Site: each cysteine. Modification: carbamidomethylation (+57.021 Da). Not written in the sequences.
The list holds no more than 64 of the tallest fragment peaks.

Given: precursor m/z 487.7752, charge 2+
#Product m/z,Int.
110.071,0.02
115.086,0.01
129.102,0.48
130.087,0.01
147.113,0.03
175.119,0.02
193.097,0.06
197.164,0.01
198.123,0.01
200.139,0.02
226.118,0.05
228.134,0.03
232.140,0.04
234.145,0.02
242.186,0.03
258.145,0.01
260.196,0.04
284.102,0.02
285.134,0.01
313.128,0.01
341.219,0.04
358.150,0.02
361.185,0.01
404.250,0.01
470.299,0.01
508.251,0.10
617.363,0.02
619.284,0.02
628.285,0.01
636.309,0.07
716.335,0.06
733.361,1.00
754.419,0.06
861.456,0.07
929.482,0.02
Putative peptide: IKPQFEGR
P(correct): 99%
Modified residues: none
Elemental formula: C44H71N13O12
Monoisotopic mass: 973.5345 Da
Bonds covered: 7 of 7
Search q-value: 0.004
Matched peaks: 175.12 y1; 232.14 y2; 361.19 y3; 508.25 y4; 636.31 y5; 733.36 y6; 861.46 y7; 242.19 b2; 619.28 y5-NH3; 716.34 y6-NH3; 198.12 internal PQ-CO; 226.12 internal PQ

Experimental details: Cleavage enzyme: trypsin. Spectra from Orbitrap Fusion Lumos.